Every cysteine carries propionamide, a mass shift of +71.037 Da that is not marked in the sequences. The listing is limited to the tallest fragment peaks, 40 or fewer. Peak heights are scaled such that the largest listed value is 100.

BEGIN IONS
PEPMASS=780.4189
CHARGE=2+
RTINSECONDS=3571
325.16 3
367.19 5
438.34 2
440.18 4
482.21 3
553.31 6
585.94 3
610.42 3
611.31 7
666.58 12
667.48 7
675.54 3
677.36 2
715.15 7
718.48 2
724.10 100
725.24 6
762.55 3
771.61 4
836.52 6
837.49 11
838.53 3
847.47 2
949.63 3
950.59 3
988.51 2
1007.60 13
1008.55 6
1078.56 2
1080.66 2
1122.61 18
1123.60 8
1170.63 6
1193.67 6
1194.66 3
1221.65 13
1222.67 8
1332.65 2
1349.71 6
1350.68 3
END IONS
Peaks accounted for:
- y3 +YGK, 367.19
- y4 +D, 482.21
- y5 +E, 611.31
- y7 +II, 837.49
- y8 +L, 950.59
- y9 +G, 1007.60
- y10 +D, 1122.61
- y11 +V, 1221.65
- y12 +Q, 1349.71
- y12^2+, 675.54
- y13^2+ +P, 724.10
- b4, 438.34
- b5 +D, 553.31
- b6 +G, 610.42
- b8 +LI, 836.52
- b9 +I, 949.63
- b10 +E, 1078.56
- b11 +D, 1193.67
- y12-NH3, 1332.65
- y12-H2O^2+, 666.58
- precursor-H2O^2+, 771.61
- y7 isotope, 838.53
- y9 isotope, 1008.55
- y10 isotope, 1123.60
- b11 isotope, 1194.66
- y11 isotope, 1222.67
- y12 isotope, 1350.68
Peptide call: IPQVDGLIIEDYGK (0.99)
Modifications: none; Chemical formula: C71H114N16O23; Calculated monoisotopic mass: 1558.8243 Da; Error: -0.7 ppm; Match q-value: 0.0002; Order taken from the database: Y12-K14

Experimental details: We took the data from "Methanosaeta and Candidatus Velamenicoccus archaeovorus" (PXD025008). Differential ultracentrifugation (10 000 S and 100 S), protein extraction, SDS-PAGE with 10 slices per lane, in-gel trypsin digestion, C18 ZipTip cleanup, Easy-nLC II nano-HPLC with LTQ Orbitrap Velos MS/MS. Experimental condition: run type: fraction series; organism: Methanosaeta and Candidatus Velamenicoccus archaeovorus (enrichment culture); material: cells; medium: methanogenic medium with limonene as carbon source; extract: 10 000 S pellet (10kS cells); fraction: gel slice 02. Enzymatic digestion was performed using trypsin. Data were collected with CID fragmentation on LTQ Orbitrap Velos. Fragment tolerance: 0.5 m/z.